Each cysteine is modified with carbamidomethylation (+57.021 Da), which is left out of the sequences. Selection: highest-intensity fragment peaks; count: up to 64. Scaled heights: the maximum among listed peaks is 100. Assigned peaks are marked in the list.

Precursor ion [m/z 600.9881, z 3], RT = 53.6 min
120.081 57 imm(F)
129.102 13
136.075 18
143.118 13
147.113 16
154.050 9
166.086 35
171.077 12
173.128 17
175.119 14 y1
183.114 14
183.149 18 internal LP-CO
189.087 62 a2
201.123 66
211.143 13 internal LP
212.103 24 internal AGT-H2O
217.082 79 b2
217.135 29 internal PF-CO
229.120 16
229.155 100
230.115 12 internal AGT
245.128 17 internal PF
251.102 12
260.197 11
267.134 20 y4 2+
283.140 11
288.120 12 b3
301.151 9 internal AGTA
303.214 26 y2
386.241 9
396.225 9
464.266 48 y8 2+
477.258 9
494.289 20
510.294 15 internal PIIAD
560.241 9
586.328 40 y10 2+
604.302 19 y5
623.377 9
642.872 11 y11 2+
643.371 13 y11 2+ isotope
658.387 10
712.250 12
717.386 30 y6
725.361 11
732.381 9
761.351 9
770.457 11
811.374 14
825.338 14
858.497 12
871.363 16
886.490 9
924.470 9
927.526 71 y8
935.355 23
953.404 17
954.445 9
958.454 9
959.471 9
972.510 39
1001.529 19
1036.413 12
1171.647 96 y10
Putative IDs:
1) SEAGTALPFPIIADDKR [99%]
Modifications: none; Formula: C80H129N21O26; Calculated monoisotopic mass: 1799.9418 Da; Mass error: +0.4 ppm; Bond coverage: 10 of 16; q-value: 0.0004; Observed mass: 1799.942 Da; Cleavage: one end was not made by the enzyme; Residues the ladder does not order: S1-E2, G4-A6, P8-F9, P10-I11

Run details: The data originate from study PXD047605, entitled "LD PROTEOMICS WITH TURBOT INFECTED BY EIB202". Taxon: Scophthalmus maximus. Sample conditions: material: liver lipid droplets; time: 48 hours post-injection; treatment: PBS injection (control). Protease used: trypsin. The fragmentation method was HCD, and the measurements were made on Q Exactive HF.